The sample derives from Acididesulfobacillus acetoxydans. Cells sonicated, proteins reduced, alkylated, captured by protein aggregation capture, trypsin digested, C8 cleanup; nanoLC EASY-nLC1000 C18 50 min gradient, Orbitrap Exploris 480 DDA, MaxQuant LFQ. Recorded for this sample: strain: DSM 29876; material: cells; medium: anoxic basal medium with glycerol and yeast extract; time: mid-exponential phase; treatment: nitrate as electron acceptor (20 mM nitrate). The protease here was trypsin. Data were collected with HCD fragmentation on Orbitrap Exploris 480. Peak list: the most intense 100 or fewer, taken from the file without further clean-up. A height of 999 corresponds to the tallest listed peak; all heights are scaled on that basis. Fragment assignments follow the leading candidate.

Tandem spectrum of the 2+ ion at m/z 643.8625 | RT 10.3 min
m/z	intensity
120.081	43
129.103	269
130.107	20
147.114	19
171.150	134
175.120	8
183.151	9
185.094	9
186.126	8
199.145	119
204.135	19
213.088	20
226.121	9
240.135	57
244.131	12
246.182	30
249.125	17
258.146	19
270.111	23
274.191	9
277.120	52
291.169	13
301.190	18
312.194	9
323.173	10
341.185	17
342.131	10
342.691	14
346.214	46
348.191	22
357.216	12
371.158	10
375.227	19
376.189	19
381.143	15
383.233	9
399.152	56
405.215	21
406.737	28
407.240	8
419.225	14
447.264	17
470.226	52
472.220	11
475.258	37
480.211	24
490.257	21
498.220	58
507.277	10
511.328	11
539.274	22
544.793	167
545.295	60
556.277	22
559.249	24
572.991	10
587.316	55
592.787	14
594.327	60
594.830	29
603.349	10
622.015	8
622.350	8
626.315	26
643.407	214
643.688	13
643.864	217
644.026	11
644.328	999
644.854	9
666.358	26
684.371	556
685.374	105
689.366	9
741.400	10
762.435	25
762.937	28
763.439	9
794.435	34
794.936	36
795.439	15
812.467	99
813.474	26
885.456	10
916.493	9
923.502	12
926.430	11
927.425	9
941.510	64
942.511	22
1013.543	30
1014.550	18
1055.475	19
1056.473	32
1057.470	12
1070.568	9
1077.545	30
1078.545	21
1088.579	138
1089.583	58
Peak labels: 684.371 -> y8, 129.103 -> y1-H2O, 643.864 -> precursor 2+, 544.793 -> y11 2+, 1088.579 -> y11, 171.150 -> a2, 199.145 -> b2, 685.374 -> y8 iso1, 812.467 -> y9, 941.510 -> y10, 545.295 -> y11 2+ iso1, 594.327 -> y12 2+, 1089.583 -> y11 iso1, 240.135 -> internal PAA, 587.316 -> y7, 277.120 -> internal FE, 346.214 -> b3, 120.081 -> imm F, 475.258 -> b4, 594.830 -> y12 2+ iso1, 406.737 -> y9 2+, 666.358 -> y8-H2O, 813.474 -> y9 iso1, 348.191 -> y4, 942.511 -> y10 iso1, 405.215 -> internal FEK, 130.107 -> y1-H2O iso1, 258.146 -> internal EK, 147.114 -> y1, 204.135 -> y2, 376.189 -> internal VFE, 249.125 -> internal FE-CO, 447.264 -> a4, 419.225 -> y5, 342.691 -> y8 2+, 291.169 -> y3, 923.502 -> y10-H2O, 603.349 -> b5, 1070.568 -> y11-H2O, 186.126 -> y2-H2O, 407.240 -> y9 2+ iso1
Suggested sequence: VVFEKPPAAGSGK (near certain)
Modified residues: none | Matched intensity: 55% | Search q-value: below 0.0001 | Protein: Quinonprotein alcohol dehydrogenase-like superfamily (DEACI_2537, A0A8S0XXM2) | Neutral mass: 1285.710 Da | Order taken from the database: P7-A8